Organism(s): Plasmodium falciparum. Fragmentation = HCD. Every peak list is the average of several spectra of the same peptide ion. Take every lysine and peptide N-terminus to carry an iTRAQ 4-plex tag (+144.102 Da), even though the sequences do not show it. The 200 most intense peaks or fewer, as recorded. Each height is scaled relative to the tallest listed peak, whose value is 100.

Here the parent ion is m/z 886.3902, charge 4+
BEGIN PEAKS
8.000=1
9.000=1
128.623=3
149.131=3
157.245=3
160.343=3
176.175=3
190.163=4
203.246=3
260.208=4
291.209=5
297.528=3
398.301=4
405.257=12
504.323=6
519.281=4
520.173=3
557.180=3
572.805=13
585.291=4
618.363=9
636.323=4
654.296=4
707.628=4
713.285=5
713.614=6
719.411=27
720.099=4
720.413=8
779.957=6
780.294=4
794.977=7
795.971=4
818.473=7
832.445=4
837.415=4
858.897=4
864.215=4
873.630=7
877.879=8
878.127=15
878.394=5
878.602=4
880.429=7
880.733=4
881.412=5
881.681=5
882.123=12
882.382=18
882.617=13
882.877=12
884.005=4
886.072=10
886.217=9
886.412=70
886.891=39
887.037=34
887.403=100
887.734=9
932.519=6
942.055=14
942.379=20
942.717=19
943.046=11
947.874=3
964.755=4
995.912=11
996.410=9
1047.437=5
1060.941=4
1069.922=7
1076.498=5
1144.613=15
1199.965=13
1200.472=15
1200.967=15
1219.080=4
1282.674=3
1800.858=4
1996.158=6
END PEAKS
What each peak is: 291.209 y1 | 405.257 y2 | 504.323 y3 | 572.805 y9(2+) | 618.363 y4 | 719.411 y5 | 720.413 y5 M+1 | 818.473 y6 | 882.123 p-17(4+) | 882.382 y14-17(2+) | 882.877 y14-17(2+) M+1 | 932.519 y7 | 995.912 b14(2+) | 996.410 b14(2+) M+1 | 1144.613 y9 | 1199.965 b17(2+) | 1200.472 b17(2+) M+1 | 1200.967 b17(2+) M+2
Peptide call: DISDEKYM(+15.99)MDDDNNM(+15.99)M(+15.99)NPDNVTNVNK - low, 45%; or DISDEKYMM(+15.99)DDDNNM(+15.99)M(+15.99)NPDNVTNVNK - very low, 30%; or DISDEKYM(+15.99)M(+15.99)DDDNNMM(+15.99)NPDNVTNVNK - very low, 5%; or DISDEKYM(+15.99)M(+15.99)DDDNNM(+15.99)MNPDNVTNVNK - very low, 5%